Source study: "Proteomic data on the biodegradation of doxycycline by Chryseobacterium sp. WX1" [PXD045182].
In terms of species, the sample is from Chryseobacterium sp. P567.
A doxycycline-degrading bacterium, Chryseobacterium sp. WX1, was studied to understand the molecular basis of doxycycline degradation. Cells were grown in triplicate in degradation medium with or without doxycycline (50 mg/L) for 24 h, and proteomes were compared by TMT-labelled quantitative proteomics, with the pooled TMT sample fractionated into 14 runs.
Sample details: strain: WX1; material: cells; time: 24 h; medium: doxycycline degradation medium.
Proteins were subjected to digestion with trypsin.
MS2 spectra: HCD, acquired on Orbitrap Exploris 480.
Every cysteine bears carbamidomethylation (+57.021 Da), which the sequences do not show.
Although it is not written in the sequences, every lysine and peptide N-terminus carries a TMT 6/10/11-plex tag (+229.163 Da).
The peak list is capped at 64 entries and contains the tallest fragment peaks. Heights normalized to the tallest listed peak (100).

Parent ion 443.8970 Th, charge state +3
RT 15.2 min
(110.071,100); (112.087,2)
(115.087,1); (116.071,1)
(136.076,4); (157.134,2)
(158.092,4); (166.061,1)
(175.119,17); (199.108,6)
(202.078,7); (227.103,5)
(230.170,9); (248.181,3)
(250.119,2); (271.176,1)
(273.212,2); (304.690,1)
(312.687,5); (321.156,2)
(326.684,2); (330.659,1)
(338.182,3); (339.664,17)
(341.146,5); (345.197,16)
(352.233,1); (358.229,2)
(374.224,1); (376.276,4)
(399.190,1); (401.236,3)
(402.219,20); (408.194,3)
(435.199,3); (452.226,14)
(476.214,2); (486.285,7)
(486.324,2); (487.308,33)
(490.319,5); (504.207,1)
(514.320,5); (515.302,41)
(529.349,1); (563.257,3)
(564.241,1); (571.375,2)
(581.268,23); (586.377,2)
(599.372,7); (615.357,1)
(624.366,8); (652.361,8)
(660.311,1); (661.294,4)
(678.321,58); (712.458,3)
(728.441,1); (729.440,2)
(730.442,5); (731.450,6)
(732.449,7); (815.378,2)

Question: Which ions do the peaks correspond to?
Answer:
y(1) 175.119
y(2) 338.182
y(3) 452.226
y(4) 581.268
y(5) 678.321
y(5)^2+ 339.664
y(6) 815.378
y(6)^2+ 408.194
b(1) 345.197
b(2) 402.219
b(3) 515.302
b(4) 652.361
b(4)^2+ 326.684
y(1)-17 158.092
y(2)-17 321.156
y(3)-17 435.199
y(4)-18 563.257
y(4)-17 564.241
y(5)-18 660.311
y(5)-17 661.294
y(5)-18^2+ 330.659
y(6)-18^2+ 399.190
a(2) 374.224
a(3) 487.308
a(4) 624.366
int PE-28 199.108
int PE 227.103
int PEN 341.146
int PENY 504.207
imm H 110.071
imm R-17 112.087
imm Y 136.076
tag ion 230.170

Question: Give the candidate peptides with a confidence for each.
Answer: N[Deamidated]GIHPENYR (prob. 99%)

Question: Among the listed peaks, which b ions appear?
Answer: b1, b2, b3 and b4.